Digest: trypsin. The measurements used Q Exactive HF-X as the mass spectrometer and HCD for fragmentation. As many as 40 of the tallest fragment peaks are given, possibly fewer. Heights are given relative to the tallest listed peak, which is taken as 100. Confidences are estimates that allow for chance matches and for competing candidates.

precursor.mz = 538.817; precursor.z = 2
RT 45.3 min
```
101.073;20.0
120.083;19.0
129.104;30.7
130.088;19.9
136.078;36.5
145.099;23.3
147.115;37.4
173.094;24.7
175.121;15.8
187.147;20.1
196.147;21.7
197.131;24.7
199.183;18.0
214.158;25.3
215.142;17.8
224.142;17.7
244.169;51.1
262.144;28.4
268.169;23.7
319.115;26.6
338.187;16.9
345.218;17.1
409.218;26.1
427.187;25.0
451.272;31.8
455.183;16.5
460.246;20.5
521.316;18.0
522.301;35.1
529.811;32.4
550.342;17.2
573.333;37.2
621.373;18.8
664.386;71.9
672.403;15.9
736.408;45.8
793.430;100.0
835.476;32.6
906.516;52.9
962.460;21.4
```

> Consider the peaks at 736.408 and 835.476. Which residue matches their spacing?
gap=99.068; residue=valine (V); residue mass=99.068

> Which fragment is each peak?
147.12  y1 +K
521.32  y4 +FNL
736.41  y6 +SQ
835.48  y7 +V
129.10  y1-H2O
130.09  y1-NH3
224.14  b2-H2O
101.07  a1
214.16  a2
529.81  parent-H2O++
120.08  immonium F

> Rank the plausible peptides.
- QLVSQFNLK (confidence 0.99)